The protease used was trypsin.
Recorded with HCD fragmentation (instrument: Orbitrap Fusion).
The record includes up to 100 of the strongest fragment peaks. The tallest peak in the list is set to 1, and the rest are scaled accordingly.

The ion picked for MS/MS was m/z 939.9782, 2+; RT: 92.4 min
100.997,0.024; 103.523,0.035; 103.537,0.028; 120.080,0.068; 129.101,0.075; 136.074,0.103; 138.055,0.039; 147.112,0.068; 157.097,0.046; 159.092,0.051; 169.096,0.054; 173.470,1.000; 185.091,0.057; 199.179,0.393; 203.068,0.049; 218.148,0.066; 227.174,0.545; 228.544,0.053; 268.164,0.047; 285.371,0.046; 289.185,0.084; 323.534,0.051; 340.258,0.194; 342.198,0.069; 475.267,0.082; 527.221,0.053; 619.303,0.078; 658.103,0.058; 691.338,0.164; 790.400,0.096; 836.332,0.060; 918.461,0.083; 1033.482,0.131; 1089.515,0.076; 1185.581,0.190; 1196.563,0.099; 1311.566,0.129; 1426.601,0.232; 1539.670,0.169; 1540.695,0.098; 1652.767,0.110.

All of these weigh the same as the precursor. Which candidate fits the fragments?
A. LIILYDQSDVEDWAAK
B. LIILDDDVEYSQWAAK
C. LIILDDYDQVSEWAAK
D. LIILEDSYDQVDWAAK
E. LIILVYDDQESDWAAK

C, that is, LIILDDYDQVSEWAAK.

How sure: 0.99
Peaks accounted for: 129.101 -> y1-H2O; 136.074 -> Y immonium; 147.112 -> y1; 159.092 -> W immonium; 199.179 -> a2; 218.148 -> y2; 227.174 -> b2; 289.185 -> y3; 340.258 -> b3; 342.198 -> internal-ILD; 475.267 -> y4; 691.338 -> y6; 790.400 -> y7; 918.461 -> y8; 1033.482 -> y9; 1196.563 -> y10; 1311.566 -> y11; 1426.601 -> y12; 1539.670 -> y13; 1652.767 -> y14